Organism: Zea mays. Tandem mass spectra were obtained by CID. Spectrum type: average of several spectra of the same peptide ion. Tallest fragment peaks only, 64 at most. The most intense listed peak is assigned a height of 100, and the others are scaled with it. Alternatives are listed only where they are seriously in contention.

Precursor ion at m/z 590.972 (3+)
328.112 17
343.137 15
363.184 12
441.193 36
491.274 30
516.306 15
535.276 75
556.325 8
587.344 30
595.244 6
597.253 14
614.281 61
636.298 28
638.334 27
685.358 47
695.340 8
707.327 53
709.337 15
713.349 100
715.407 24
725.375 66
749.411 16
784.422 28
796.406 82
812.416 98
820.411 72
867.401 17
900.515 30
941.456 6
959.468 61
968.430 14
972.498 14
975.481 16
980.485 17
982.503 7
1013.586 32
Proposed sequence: ARPDSSVVYASFGSVTK, probability 90%
Formula: C78H123N21O26
Share of listed intensity explained: 55%
Bond coverage: 7 of 16
Fragment annotation:
- 713.35: b7
- 812.42: b8
- 796.41: y8
- 725.38: y7
- 959.47: y9
- 614.28: b6
- 685.36: a7
- 491.27: y5
- 784.42: a8
- 638.33: y6
- 975.48: b9
- 597.25: b6-NH3
- 363.18: y7²⁺
- 695.34: b7-H2O
- 941.46: y9-H2O